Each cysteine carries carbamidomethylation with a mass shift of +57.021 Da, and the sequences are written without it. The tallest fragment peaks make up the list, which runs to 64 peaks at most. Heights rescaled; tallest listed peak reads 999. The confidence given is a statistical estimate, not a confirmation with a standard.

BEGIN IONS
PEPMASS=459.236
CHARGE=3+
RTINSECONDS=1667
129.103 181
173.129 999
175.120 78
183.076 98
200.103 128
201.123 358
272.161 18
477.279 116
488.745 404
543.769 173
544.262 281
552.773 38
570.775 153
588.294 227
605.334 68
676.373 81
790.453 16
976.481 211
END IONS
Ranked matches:
#1 SLAQGGGEAQSSKR [99%]
Chemical formula: C54H94N20O22 | Calculated monoisotopic mass: 1374.6852 Da | Share of listed intensity explained: 88% | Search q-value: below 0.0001 | Organism: Pseudomonas putida | Residues whose order the peaks leave open: S1-L2, G5-E8, S11-K13
Assigned peaks: 173.13 a2, 175.12 y1, 200.10 internal-AQ, 201.12 b2, 272.16 b3, 477.28 y4, 488.75 y10++, 543.77 y11-H2O++, 544.26 y11-NH3++, 552.77 y11++, 588.29 y12++, 605.33 y5, 676.37 y6, 976.48 y10

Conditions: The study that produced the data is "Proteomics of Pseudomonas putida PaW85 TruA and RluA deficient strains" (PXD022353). Organism: Pseudomonas putida KT2440. Recorded for this sample: strain: PaW85 (KT2440 isogenic); material: whole cells; genotype: rluA deletion; medium: M9 glucose + casamino acids; time: mid-log phase. The proteins underwent trypsin digestion. Data were collected on LTQ Orbitrap XL.